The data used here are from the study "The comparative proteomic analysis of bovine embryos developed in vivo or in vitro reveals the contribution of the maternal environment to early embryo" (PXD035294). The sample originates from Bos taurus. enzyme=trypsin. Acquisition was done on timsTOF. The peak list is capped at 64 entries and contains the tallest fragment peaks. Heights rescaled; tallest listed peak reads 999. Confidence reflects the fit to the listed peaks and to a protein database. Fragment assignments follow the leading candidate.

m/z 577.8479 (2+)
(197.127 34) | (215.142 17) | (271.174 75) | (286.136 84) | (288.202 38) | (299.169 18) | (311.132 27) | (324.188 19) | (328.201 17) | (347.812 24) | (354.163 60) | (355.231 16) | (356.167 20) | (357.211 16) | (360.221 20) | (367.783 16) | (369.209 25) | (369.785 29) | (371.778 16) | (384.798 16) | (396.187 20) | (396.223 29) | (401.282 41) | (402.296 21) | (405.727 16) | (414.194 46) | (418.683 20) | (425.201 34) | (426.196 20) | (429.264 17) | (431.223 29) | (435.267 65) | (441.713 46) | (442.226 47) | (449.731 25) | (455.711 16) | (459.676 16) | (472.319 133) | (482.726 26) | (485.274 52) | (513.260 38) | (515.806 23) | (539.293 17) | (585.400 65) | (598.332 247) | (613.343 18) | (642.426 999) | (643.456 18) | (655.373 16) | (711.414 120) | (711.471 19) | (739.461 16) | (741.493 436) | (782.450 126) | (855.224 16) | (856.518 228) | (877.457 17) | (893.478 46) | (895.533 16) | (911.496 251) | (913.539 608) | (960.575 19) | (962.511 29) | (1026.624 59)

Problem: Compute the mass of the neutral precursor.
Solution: With 1.00728 as the proton mass, (m/z − 1.00728) × 2 = 1153.681 Da.

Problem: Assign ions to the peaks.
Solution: y2 +LR at 288.202 | y3 +L at 401.282 | y4 +A at 472.319 | y5 +L at 585.400 | y6 +G at 642.426 | y7 +V at 741.493 | y8 +D at 856.518 | y9 +G at 913.539 | y10 +L at 1026.624 | b4 at 299.169 | b5 +D at 414.194 | b6 +V at 513.260 | y2-NH3 at 271.174 | y9-H2O at 895.533 | b5-H2O at 396.187 | int(LGD) at 286.136 | int(GLAL) at 355.231

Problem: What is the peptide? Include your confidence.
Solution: AGLGDVGLALLR
Confidence: 99%
Alternative assignments: none
Probably mixed in: ELEALYFLR (2+), giving y3 at 435.267 | y4 at 598.332 | y5 at 711.414 | y6 at 782.450 | y7 at 911.496